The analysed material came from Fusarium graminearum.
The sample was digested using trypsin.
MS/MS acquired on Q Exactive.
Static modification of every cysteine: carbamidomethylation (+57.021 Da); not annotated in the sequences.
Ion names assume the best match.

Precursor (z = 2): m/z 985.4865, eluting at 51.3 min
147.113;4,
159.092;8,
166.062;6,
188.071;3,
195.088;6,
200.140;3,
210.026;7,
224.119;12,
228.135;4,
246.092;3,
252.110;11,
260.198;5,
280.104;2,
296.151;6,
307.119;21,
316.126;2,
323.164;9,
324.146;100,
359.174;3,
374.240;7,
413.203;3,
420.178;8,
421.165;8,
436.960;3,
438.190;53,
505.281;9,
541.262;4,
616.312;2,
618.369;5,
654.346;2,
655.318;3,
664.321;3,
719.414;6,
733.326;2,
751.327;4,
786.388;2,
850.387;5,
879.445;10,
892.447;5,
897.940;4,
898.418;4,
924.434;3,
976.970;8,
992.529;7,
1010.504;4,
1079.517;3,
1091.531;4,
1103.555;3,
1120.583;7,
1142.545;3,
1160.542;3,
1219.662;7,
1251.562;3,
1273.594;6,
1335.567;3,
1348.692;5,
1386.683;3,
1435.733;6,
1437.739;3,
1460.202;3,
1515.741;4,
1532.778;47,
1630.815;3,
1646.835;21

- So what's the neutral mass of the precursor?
  (m/z − 1.00728) × 2 = 1968.958 Da.

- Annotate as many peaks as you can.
  147.113 is y1+, 260.198 is y2+, 374.240 is y3+, 505.281 is y4+, 618.369 is y5+, 719.414 is y6+, 879.445 is y7+, 992.529 is y8+, 1120.583 is y9+, 1219.662 is y10+, 1348.692 is y11+, 1435.733 is y12+, 1532.778 is y13+, 1646.835 is y14+, 892.447 is y15++, 324.146 is b2+, 438.190 is b3+, 850.387 is b7+, 1091.531 is b9+, 1251.562 is b10+, 1103.555 is y9-NH3+, 420.178 is b3-H2O+, 421.165 is b3-NH3+, 296.151 is a2+, 976.970 is precursor-NH3++, 200.140 is internal VQ-CO, 228.135 is internal VQ, 246.092 is internal MN, 252.110 is internal HN, 359.174 is internal LMN, 413.203 is internal PSEV, 541.262 is internal PSEVQ, 654.346 is internal PSEVQL, 159.092 is immonium W

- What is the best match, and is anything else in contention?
  WHNPSEVQLCTLMNIK 0.99